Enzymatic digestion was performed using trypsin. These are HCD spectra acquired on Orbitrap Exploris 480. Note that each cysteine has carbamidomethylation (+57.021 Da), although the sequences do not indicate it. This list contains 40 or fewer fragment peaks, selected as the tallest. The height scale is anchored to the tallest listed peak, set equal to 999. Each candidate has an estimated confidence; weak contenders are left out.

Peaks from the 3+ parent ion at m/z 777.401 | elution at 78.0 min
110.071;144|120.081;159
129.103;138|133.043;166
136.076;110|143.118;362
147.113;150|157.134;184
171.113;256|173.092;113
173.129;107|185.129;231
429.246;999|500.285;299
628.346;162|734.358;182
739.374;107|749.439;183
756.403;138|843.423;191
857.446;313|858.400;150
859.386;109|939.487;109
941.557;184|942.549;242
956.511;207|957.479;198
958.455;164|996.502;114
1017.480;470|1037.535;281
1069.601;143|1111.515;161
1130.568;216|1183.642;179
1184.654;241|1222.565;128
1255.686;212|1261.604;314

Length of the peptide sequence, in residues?
Residues: 21.

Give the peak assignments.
{"147.11": "y1", "429.25": "y4", "500.29": "y5", "628.35": "y6", "756.40": "y7", "857.45": "y8", "1017.48": "y9", "1130.57": "y10", "1261.60": "y11", "171.11": "b2", "843.42": "b8", "956.51": "b9", "1069.60": "b10", "129.10": "y1-H2O", "739.37": "y7-NH3", "939.49": "b9-NH3", "143.12": "a2", "133.04": "imm. C(cam)"}

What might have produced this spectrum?
* AVTESINQLIMLCTQQAPGQK, probability 99%

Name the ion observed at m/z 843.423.
m/z 843.423 represents b8, namely the first 8 residues (AVTESINQ), charge 1+.

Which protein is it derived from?
Talin-2 (Tln2, Q71LX4), residues 1344 to 1364.